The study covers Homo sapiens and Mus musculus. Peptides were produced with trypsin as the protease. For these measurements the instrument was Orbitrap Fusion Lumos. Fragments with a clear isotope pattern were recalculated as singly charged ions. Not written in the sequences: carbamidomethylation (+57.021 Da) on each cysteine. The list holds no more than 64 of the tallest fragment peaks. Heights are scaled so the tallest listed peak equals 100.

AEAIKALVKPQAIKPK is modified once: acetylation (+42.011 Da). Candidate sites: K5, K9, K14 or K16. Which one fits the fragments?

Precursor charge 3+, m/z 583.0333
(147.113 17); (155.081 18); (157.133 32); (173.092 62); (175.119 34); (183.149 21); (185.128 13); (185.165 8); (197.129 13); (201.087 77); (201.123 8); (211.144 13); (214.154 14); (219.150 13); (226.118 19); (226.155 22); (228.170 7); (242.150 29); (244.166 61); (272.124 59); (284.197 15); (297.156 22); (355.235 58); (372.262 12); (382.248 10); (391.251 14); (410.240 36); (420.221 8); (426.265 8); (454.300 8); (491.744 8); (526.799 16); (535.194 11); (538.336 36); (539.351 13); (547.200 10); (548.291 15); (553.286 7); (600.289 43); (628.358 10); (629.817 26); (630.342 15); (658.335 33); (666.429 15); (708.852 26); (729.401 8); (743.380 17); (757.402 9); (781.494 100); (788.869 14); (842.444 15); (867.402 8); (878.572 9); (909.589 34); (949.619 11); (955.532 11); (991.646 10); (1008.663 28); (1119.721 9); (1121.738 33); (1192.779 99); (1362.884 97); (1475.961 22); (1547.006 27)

A modification at K5 accounts for y8 at 909.589, y10 at 1121.738 and y11 at 1192.779, whereas one at K9 does not. The ion evidence from y7 at 781.494, y8 at 909.589 and y11 at 1192.779 matches a modified K5 and not a modification on K14. Checked against y2 at 244.166, y7 at 781.494 and y11 at 1192.779: K5 fits, no fit for K16. With the modification at K5, the peptide reads AEAIK[Acetyl]ALVKPQAIKPK.

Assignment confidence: 90%
Matched peaks:
y1: 147.113
internal-AI-CO: 157.133
a2: 173.092
internal-AI: 185.128
b2: 201.087
internal-K[Acetyl]A-CO: 214.154
internal-PQ: 226.118
y2-H2O: 226.155
internal-VK: 228.170
internal-K[Acetyl]A: 242.150
y2: 244.166
b3: 272.124
internal-IK[Acetyl]: 284.197
internal-PQA: 297.156
y3-NH3: 355.235
y3: 372.262
y7²⁺: 391.251
internal-PQAI: 410.240
internal-K[Acetyl]ALV: 454.300
internal-PQAIK: 538.336
y5-NH3: 539.351
y7: 781.494
y8: 909.589
y9: 1008.663
y10: 1121.738
y11: 1192.779
y12: 1362.884
y13: 1475.961
y14: 1547.006